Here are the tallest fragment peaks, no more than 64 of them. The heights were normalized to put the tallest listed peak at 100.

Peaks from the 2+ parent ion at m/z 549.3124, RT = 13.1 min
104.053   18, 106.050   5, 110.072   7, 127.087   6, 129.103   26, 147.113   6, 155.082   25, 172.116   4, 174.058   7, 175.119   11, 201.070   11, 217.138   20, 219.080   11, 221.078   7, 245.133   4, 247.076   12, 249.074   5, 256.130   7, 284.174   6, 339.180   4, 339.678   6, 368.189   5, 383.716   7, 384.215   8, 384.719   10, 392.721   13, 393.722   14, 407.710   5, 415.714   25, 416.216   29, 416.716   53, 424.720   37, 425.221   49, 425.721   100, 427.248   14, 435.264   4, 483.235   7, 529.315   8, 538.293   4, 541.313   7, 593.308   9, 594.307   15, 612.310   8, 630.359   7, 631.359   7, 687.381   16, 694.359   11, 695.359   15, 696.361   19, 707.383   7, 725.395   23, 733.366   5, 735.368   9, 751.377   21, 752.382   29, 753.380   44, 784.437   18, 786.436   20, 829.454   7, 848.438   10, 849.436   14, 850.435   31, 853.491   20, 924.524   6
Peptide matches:
* MLKLDNVHK (confidence 0.99)
Monoisotopic mass: 1096.6063 Da
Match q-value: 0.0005
Source protein: Putative ABC transport system ATP-binding protein (SAMN02745219_02678, A0A1M6JRC8)
Stretches of unproven order: M1-L2, D5-V7
Peak assignments: 104.053 [imm M] | 110.072 [imm H] | 129.103 [y(1)-H2O] | 147.113 [y(1)] | 217.138 [a(2)] | 245.133 [b(2)] | 284.174 [y(2)] | 427.248 [y(7)++] | 594.307 [y(5)-H2O] | 612.310 [y(5)] | 707.383 [y(6)-H2O] | 725.395 [y(6)] | 853.491 [y(7)]

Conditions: Sample origin: Desulfofundulus sp. TPOSR. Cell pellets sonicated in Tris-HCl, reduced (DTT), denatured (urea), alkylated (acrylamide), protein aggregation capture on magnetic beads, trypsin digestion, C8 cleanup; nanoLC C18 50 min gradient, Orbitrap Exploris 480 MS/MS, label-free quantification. Recorded for this sample: strain: TPOSR (DSM 110707); genome: GCF_011393055.1; material: cells; treatment: lactate (20 mM) as electron donor; time: mid-exponential phase. The proteins were cleaved with trypsin. The fragmentation method was HCD, and the measurements were made on Orbitrap Exploris 480.